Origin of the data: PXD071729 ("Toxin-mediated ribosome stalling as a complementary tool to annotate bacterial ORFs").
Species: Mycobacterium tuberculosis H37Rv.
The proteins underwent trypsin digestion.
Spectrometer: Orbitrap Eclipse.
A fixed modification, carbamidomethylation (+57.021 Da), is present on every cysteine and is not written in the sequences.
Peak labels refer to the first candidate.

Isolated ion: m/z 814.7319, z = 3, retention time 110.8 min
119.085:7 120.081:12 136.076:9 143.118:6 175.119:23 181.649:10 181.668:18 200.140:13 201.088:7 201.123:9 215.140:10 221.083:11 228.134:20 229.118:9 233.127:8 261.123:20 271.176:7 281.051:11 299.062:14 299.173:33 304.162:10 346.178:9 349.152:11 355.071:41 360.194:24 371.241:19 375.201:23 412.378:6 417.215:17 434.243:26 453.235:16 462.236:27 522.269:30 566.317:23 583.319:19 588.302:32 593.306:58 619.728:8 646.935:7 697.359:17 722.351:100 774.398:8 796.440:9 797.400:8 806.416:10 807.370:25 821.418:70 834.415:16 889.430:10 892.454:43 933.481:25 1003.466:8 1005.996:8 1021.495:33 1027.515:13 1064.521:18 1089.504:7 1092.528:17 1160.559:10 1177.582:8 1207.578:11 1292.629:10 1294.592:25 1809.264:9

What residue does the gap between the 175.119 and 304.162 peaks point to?
Delta = 129.043; match: glutamate (E) (residue mass 129.043).

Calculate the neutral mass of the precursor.
2441.174 Da, the result of (m/z minus 1.00728) times 3.

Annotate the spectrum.
y1	175.119
y2	304.162
y3	375.201
y4	522.269
y5	593.306
y8	892.454
y9	1021.495
y10	1092.528
y11	1207.578
y12	1294.592
b3	228.134
b4	299.173
b5	462.236
b7	722.351
b8	821.418
a3	200.140
a4	271.176
a5	434.243
int(AE)	201.088
int(LD-28)	201.123
int(LD)	229.118
int(YP-28)	233.127
int(YP)	261.123
int(PYV)	360.194
int(PYVLD)	588.302
imm(F)	120.081
imm(Y)	136.076

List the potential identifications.
GGIAYPYVLDVSDAEAVEAFAER [99%]

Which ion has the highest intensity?
The identity of the m/z 722.351 peak is b7: the first 7 residues (GGIAYPY), charge 1+.

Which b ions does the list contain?
b3, b4, b5, b7 and b8.

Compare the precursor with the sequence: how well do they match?
Calculated m/z: 814.7323; error: -0.5 ppm.